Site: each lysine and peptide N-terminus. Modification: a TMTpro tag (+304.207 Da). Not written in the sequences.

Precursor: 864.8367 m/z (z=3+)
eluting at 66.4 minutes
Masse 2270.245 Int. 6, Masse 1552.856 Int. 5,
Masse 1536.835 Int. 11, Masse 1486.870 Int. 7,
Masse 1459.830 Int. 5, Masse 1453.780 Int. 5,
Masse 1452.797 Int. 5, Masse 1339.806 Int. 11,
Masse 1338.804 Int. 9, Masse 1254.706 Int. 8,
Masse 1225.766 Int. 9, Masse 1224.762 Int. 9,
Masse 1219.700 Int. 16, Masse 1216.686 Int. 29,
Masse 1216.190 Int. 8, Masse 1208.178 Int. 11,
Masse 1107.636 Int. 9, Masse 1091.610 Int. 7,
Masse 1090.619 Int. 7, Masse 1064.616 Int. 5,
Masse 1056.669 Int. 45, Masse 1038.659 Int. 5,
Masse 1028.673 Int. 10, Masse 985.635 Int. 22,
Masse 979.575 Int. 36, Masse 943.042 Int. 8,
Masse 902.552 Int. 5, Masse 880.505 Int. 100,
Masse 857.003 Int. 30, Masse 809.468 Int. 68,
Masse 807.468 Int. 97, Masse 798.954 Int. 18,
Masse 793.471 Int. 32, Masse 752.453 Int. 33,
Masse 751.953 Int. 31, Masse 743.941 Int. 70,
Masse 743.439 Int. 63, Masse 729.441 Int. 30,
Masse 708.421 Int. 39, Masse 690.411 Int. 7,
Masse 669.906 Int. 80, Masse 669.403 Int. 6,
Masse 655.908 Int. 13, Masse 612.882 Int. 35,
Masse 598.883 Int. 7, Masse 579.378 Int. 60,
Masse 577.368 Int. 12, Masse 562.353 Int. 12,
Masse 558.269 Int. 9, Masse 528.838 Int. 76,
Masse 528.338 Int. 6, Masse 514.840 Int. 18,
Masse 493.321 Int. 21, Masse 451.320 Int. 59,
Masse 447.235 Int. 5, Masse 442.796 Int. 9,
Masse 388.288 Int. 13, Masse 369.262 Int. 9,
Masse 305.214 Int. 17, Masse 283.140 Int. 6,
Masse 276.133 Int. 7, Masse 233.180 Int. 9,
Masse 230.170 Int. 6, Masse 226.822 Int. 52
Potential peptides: {"KFTAPANFQVATEQK": 0.99}
Chemical formula: C100[13C]21H193N23[15N]6O32; Theoretical neutral mass: 2591.4893 Da; Precursor error: -0.4 ppm; Matched intensity: 74%; Bond coverage: 14 of 14; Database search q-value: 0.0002; Source protein: Xanthine dehydrogenase (xdhA, Q6MJY3); Protein positions: 206-220; Species: Bdellovibrio bacteriovorus
Labelled peaks: y1+ = 451.32, y2+ = 579.38, y3+ = 708.42, y4+ = 809.47, y5+ = 880.51, y6+ = 979.58, y7+ = 1107.64, y8+ = 1254.71, y11+ = 1536.84, b1++ = 369.26, b2++ = 442.80, b3+ = 985.64, b3++ = 493.32, b4+ = 1056.67, b4++ = 528.84, b5++ = 577.37, b6+ = 1224.76, b6++ = 612.88, b7+ = 1338.80, b7++ = 669.91, b8++ = 743.44, b9++ = 807.47, b10++ = 857.00, b12++ = 943.04, y2-NH3+ = 562.35, y3-H2O+ = 690.41, b4-H2O+ = 1038.66, b9-NH3++ = 798.95, a4+ = 1028.67, internal FQ = 276.13, internal PAN = 283.14, internal PANFQ = 558.27, tag ion = 305.21, b8++ 13C = 743.94, b6+ 13C = 1225.77, b7+ 13C = 1339.81

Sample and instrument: Taxonomy: Bdellovibrio bacteriovorus HD100. Sample conditions: strain: HD100 and K-12 MG1655; material: cell pellet; genotype: wild type; medium: Ca/HEPES buffer. The proteins were cleaved with trypsin. Analysis was carried out on Orbitrap Fusion Lumos.